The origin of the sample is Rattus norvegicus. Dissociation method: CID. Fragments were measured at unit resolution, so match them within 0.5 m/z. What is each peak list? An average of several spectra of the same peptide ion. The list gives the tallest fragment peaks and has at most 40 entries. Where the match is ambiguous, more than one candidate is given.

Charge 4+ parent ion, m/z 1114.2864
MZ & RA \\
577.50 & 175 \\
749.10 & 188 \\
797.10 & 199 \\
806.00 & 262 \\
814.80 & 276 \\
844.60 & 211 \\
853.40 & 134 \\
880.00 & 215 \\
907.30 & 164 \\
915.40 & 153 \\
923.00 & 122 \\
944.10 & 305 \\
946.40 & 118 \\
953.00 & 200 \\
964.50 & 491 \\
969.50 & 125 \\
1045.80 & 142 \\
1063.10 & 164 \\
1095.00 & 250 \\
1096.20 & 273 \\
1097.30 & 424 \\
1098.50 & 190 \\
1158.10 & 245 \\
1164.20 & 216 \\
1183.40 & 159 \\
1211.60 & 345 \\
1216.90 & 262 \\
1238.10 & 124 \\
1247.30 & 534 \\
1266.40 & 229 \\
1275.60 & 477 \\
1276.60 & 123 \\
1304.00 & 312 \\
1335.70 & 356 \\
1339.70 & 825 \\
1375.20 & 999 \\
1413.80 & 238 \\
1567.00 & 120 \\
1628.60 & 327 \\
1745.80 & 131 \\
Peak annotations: 749.10 is y8 | 806.00 is y9 | 907.30 is y10 | 964.50 is y11 | 1063.10 is y12 | 1164.20 is y13 | 853.40 is y20^2 | 953.00 is y23^2 | 1413.80 is y36^2 | 1183.40 is b12 | 1628.60 is b17 | 814.80 is b17^2 | 1211.60 is b28^2 | 1247.30 is b29^2 | 1275.60 is b30^2 | 1304.00 is b31^2 | 1339.70 is b32^2 | 1375.20 is b33^2 | 1567.00 is b38^2 | 1745.80 is b42^2 | 1238.10 is b29-H2O^2 | 1266.40 is b30-H2O^2
Candidate: LRAPEQSGTAATSDAATPGAAGGAVAAAAGGAAPASGASATVGTGGDAGC[Carbamidomethyl]AAK - 0.90
Modified residues: carbamidomethylation on C50
Elemental formula: C180H297N59O71S
Calculated monoisotopic mass: 4453.1164 Da
Protein match: CaM kinase-like vesicle-associated protein (Camkv, Q63092)
Protein positions: 326-378
Protein's organism: Rattus norvegicus
Residues whose order the peaks leave open: L1-T12, S13-T17, P18-A28, P34-A38, S39-A40, G46-K53